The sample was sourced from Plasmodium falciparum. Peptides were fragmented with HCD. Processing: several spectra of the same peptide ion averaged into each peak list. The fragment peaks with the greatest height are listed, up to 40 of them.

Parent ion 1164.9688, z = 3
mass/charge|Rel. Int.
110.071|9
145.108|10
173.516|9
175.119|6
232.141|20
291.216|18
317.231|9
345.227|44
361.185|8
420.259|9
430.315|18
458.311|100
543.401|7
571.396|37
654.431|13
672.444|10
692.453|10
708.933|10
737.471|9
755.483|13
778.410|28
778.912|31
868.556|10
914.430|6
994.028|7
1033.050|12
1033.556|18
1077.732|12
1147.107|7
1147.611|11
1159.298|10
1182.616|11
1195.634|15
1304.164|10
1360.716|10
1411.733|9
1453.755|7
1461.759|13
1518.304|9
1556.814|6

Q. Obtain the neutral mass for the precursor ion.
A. Evaluating 3 × (m/z − 1.00728) gives 3491.885 Da.

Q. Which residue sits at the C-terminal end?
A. K (lysine).

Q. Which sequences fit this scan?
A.
- [iTRAQ4plex]-SILITTIENALDNEEFESHDK[iTRAQ4plex]IK[iTRAQ4plex]EK[iTRAQ4plex] (confident, 99%)

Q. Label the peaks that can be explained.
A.
b3 458.31
b2 345.23
b4 571.40
b1 232.14
y1 291.22
y13++ 13C 1033.56
a3 430.32
y21++ 1461.76
b6-H2O 755.48
b5-H2O 654.43
y5 1077.73
y13++ 1033.05
y15++ 13C 1147.61
y8++ 708.93
y19++ 1360.72
y18++ 1304.16
intact tag 145.11
precursor-NH3+++ 1159.30
b5 672.44
y3 692.45
y2 420.26
y22++ 1518.30
a2 317.23
imm H 110.07
a4 543.40
y15++ 1147.11

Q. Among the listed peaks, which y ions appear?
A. y1, y2, y3, y5, y8, y13, y15, y18, y19, y21 and y22.